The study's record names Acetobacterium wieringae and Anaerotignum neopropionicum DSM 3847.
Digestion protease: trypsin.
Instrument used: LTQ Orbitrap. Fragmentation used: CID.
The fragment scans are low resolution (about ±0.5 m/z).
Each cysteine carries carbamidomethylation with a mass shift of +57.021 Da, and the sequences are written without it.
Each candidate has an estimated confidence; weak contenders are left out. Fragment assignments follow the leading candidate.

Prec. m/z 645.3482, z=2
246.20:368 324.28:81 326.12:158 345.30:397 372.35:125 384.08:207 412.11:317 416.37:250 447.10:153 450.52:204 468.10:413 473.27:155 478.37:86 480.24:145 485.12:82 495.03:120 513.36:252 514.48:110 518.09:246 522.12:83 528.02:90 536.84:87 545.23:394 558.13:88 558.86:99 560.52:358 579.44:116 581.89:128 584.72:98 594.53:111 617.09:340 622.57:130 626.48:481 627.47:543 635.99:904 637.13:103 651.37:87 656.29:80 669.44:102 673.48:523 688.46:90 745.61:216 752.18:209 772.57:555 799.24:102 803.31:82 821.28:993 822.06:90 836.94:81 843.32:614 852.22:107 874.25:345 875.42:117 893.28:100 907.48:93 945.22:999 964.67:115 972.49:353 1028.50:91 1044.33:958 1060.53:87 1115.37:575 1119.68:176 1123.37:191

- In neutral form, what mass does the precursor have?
  1288.682 Da, which is the difference m/z − 1.00728 multiplied by 2.

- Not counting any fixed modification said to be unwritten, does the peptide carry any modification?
  No modification to report.

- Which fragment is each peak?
  b9 945.22; b10 1044.33; p-18^2 635.99; y8 843.32; b11 1115.37; y7 772.57; y6 673.48; y3 345.30; y5 545.23; y2 246.20; y10^2 560.52; y9 972.49; b8 874.25; b6 617.09; y4 416.37; b5 518.09; y10 1119.68; b4 447.10; b8 M+1 875.42; y6-17 656.29

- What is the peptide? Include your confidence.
  - AVFEAVQEAVAR	0.99

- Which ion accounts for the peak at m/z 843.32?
  The peak at m/z 843.32 is assigned to y8, which represents the last 8 residues (AVQEAVAR), charge 1+.